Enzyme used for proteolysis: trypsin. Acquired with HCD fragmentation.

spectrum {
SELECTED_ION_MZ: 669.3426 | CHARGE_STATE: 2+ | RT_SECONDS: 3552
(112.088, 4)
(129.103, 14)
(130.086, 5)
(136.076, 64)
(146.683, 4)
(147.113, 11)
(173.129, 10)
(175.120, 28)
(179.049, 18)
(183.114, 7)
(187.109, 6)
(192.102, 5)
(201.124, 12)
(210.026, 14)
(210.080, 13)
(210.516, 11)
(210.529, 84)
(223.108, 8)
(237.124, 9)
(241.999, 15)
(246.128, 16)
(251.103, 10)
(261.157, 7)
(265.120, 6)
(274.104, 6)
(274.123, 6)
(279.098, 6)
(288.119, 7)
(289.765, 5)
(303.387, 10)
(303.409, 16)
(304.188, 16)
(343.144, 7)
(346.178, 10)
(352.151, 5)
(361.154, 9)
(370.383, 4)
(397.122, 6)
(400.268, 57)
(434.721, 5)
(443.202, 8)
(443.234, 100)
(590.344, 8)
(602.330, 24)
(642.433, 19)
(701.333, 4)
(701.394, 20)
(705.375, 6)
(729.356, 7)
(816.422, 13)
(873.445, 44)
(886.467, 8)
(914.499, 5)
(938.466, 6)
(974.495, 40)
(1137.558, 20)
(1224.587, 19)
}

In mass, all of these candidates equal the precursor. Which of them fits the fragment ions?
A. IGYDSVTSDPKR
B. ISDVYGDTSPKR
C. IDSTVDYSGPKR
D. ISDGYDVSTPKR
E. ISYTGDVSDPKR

E fits best. b and y ions matched to peaks: 4 for A, 5 for B, 3 for C, 5 for D and 10 for E.

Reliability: high, 99%
Explained peaks: 175.120 -> y1 +R | 400.268 -> y3 +PK | 602.330 -> y5 +SD | 701.394 -> y6 +V | 816.422 -> y7 +D | 873.445 -> y8 +G | 974.495 -> y9 +T | 1137.558 -> y10 +Y | 1224.587 -> y11 +S | 201.124 -> b2 +IS | 183.114 -> b2-H2O | 346.178 -> b3-H2O | 173.129 -> a2 | 187.109 -> int(VS) | 223.108 -> int(SY-CO) | 237.124 -> int(YT-CO) | 251.103 -> int(SY) | 265.120 -> int(YT) | 274.104 -> int(TGD) | 352.151 -> int(SYT) | 112.088 -> imm. R-NH3 | 136.076 -> imm. Y